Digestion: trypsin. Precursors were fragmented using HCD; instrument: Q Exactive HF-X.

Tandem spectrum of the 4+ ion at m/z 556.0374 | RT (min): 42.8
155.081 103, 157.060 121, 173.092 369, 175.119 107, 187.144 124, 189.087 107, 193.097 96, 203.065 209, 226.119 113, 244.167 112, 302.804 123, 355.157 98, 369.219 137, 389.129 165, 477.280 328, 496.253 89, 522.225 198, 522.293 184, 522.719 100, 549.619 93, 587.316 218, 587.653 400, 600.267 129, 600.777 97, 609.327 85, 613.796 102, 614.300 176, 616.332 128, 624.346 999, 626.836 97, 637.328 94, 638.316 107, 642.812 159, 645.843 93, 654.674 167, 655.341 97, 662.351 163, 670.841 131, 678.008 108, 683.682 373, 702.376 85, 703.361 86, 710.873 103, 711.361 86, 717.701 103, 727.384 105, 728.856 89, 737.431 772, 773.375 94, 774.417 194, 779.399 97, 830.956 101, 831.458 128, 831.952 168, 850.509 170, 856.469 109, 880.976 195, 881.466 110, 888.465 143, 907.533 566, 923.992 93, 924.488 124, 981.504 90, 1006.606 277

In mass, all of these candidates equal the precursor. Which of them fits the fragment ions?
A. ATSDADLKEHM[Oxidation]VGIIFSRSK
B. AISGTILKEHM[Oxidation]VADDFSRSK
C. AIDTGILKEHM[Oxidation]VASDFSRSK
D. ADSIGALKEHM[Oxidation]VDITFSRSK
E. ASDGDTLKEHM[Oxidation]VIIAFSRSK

Choice A, ATSDADLKEHM[Oxidation]VGIIFSRSK.

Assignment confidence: high, 99%
Marked peaks: 624.346 y5; 737.431 y6; 907.533 y8; 683.682 y18³⁺; 173.092 b2; 477.280 y4; 1006.606 y9; 203.065 SD internal; 774.417 y13²⁺; 850.509 y7; 831.952 y14²⁺+2i; 654.674 y17³⁺; 389.129 SDAD internal; 888.465 y15²⁺; 369.219 y6²⁺; 616.332 y16³⁺; 831.458 y14²⁺+i; 924.488 y16²⁺+i; 856.469 y15-CH4SO²⁺; 189.087 TS internal; 155.081 b2-H2O; 830.956 y14²⁺; 637.328 y11-NH3²⁺; 923.992 y16²⁺; 645.843 y11²⁺; 981.504 y17²⁺